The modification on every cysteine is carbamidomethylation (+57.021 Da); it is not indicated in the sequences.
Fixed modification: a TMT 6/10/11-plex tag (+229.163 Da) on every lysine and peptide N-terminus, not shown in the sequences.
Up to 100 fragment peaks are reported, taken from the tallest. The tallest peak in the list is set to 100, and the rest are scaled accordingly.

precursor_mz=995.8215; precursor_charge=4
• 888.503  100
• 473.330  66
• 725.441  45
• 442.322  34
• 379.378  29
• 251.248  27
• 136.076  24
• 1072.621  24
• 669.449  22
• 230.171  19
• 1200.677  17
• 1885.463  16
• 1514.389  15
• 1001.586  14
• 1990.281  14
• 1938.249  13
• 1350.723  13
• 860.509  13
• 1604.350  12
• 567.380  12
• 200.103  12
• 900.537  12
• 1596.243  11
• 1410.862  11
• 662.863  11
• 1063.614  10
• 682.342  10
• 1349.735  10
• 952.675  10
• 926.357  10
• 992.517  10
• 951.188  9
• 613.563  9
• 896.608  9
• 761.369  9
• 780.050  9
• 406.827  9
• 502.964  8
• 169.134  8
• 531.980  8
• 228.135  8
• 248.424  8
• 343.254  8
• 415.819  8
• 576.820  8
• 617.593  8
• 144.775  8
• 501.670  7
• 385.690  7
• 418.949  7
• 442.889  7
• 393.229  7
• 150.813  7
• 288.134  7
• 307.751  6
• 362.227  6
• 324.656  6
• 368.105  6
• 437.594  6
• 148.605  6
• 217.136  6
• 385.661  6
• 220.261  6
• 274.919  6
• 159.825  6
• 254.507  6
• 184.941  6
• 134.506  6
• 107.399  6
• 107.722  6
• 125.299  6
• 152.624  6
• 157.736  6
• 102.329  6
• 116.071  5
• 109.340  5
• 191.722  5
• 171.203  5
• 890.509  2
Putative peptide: LVPEGYIAQVVPFELGPHKVDVAYGSSPVPK - fairly confident
PTMs: only the fixed ones | Elemental formula: C179[13C]12H298N39[15N]3O49 | Calculated mass: 3979.2431 Da | Precursor mass error: +3.5 ppm | Explained intensity: 44% | Bonds covered: 11 of 30 | Source protein: Calponin-homology (CH) domain-containing protein (MGAL_10B092334B, A0A8B6CEG0) | Location: 1247-1277 | Observed mass: 3979.257 Da | Order not fixed by the main ion series: P3-G5, V10-A23, G25-S27, P28-V29, P30-K31
Assignments: immonium Y 136.076 | AQ internal 200.103 | QV internal 228.135 | cleaved tag 230.171 | b1 343.254 | b2 442.322 | y2 473.330 | y4 669.449 | b5 725.441 | a6 860.509 | b6 888.503 | y7 900.537 | b7 1001.586 | y8 1063.614 | b8 1072.621 | b9 1200.677

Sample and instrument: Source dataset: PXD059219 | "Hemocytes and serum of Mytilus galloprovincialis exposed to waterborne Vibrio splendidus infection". This one is from Mytilus galloprovincialis. Recorded for this sample: run type: fraction series; material: hemocytes; tmt mix: 5 control and 5 Vibrio splendidus infected pools; fraction: high pH fraction 7. Protease used: trypsin. The instrument used was LTQ Orbitrap Elite.